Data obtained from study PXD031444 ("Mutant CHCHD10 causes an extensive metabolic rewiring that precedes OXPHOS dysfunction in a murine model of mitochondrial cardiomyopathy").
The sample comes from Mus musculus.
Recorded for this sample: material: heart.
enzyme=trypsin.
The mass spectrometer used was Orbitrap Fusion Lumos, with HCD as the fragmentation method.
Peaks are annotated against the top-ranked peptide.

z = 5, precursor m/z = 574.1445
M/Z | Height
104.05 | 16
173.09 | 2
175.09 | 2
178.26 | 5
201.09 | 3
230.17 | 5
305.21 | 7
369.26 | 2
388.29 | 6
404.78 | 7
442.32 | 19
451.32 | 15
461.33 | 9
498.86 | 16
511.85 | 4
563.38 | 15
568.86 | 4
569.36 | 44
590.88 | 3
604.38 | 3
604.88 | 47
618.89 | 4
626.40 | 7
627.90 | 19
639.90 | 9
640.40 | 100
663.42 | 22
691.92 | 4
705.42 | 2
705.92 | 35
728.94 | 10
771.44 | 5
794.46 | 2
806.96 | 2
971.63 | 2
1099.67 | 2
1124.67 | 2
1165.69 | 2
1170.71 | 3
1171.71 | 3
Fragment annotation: 451.32 y1+ +K[TMTpro] | 442.32 y2++ +K[TMTpro] | 498.86 y3++ +L | 563.38 y4++ +E | 627.90 y5++ +E | 663.42 y6++ +A | 728.94 y7++ +M | 794.46 y8++ +M | 369.26 b1++ +[TMTpro]-K[TMTpro] | 404.78 b2++ +A | 461.33 b3++ +I | 511.85 b4++ +T | 569.36 b5++ +D | 604.88 b6++ +A | 640.40 b7++ +A | 705.92 b8++ +M | 771.44 b9++ +M | 806.96 b10++ +A | 618.89 y5-H2O++ | 173.09 internal-AE-CO | 201.09 internal-AE | 104.05 M immonium | 305.21 whole tag
Match: [TMTpro]-K[TMTpro]AITDAAMMAEELK[TMTpro]K[TMTpro] (confidence 99%)
Molecular formula: C102[13C]28H224N22[15N]8O35S2 | Calculated mass: 2865.6814 Da | Mass error: +1.6 ppm | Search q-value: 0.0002 | Neutral mass: 2865.686 Da | Order not fixed by the main ion series: none